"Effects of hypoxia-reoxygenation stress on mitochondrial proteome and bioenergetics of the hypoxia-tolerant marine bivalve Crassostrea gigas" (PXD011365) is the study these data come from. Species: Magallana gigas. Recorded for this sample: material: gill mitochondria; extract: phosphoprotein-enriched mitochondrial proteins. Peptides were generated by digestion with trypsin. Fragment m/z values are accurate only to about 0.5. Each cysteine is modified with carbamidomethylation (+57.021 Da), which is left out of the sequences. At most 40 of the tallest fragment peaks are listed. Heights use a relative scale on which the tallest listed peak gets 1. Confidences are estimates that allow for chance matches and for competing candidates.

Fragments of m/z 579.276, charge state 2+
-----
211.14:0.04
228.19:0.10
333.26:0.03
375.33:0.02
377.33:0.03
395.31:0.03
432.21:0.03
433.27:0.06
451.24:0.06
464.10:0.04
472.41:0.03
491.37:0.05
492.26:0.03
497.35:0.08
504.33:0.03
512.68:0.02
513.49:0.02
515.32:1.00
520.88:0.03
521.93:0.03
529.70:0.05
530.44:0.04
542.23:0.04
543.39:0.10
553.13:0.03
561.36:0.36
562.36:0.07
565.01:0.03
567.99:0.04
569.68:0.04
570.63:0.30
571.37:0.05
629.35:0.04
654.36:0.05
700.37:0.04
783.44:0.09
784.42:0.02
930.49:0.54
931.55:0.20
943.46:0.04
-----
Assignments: 491.37 is y4, 654.36 is y5, 783.44 is y6, 930.49 is y7, 228.19 is b2, 375.33 is b3, 504.33 is b4, 211.14 is b2-NH3, 570.63 is precursor-H2O++, 784.42 is y6 isotope, 931.55 is y7 isotope
Proposed sequence: VQFEYSQEK (secure)
PTMs: none | Calculated mass: 1156.5401 Da | Explained intensity: 37% | Bond coverage: 4 of 8 | Measured neutral mass: 1156.537 Da